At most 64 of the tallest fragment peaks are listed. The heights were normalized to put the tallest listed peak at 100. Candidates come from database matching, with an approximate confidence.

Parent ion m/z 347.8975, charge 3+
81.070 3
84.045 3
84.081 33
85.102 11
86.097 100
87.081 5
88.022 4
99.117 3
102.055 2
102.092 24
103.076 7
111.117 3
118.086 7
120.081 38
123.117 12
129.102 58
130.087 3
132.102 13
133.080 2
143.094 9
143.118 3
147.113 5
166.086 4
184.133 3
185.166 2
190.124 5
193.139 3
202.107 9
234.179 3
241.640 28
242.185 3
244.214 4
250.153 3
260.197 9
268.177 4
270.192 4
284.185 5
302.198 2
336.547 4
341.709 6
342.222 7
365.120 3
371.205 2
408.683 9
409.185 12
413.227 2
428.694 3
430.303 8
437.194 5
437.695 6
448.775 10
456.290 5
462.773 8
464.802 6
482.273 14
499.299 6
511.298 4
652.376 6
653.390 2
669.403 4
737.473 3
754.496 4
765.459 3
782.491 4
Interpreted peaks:
ion	m/z
y1 +I	132.102
y2 +K	260.197
y4 +GL	430.303
b2 2+ +KK	129.102
b4 +NQ	499.299
b4 2+	250.153
b6 +IG	669.403
b7 +L	782.491
y2-H2O	242.185
b4-NH3	482.273
b4-NH3 2+	241.640
b6-NH3	652.376
b7-NH3	765.459
a7	754.496
parent-NH3 3+	342.222
int(KNQ)	371.205
Imm-Q-NH3	84.045
Imm-K-NH3	84.081
Imm-L/I	86.097
Possible peptides: {"KKNQIGLKI": "99%"}
Formula: C47H88N14O12; Monoisotopic mass: 1040.6706 Da; Backbone bonds with an ion: 6 of 8; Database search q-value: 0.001; Source protein: Ubiquitin carboxyl-terminal hydrolase CYLD (CYLD, Q9NQC7)

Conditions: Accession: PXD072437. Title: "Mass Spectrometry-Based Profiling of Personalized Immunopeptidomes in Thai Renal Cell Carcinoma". Species: Homo sapiens. The sample: material: kidney tumour tissue; clinical group: renal cell carcinoma; extract: HLA class I immunopeptides (W6/32 immunoprecipitation); fraction: 3. No protease was added before measurement. For these measurements the instrument was Q Exactive HF.